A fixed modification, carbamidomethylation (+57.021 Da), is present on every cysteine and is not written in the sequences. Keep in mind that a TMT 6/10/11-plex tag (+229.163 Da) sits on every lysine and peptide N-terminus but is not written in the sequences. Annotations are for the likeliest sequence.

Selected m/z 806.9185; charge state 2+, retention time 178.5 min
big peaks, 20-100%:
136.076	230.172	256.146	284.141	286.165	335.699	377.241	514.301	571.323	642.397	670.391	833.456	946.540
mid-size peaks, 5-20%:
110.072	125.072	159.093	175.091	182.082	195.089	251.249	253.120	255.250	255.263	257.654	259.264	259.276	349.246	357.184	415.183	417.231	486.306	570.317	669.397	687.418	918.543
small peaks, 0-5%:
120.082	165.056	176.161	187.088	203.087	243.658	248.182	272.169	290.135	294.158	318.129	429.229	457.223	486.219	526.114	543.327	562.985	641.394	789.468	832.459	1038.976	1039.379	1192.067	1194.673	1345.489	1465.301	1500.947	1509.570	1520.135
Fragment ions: 110.07 = imm(H), 120.08 = imm(F), 136.08 = imm(Y), 159.09 = imm(W), 175.09 = int. MA-28, 182.08 = y1, 195.09 = int. HG, 203.09 = int. MA, 230.17 = tag ion, 253.12 = y2, 256.15 = int. PW-28, 284.14 = int. PW, 290.14 = int. WM-28, 294.16 = int. HGV, 318.13 = int. WM, 349.25 = a1, 377.24 = b1, 415.18 = int. PWM, 417.23 = b5^2, 457.22 = int. HGVY, 486.22 = int. PWMA, 486.31 = a2, 514.30 = b2, 543.33 = a3, 571.32 = b3, 642.40 = a4, 670.39 = b4, 833.46 = b5, 918.54 = a6, 946.54 = b6
Top candidate: FHGVYLPWMAY, 0.99
Modifications: only the fixed ones | Calculated mass: 1611.8111 Da | Mass error: +7.0 ppm | Matched intensity: 76% | Cleavages seen: 8 of 10 | Taxon: Mytilus galloprovincialis | Termini: one end was not made by the enzyme

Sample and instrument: The sample material stems from Mytilus galloprovincialis. Conditions of this sample: material: oocytes; multiplexed conditions: seawater control, DMSO 1.5 M, ethylene glycol 1.5 M, each cryoprotectant with flash freezing or monitored slow freezing; fraction: 8. The protease used was trypsin. The experiment used LTQ Orbitrap Elite as its mass spectrometer.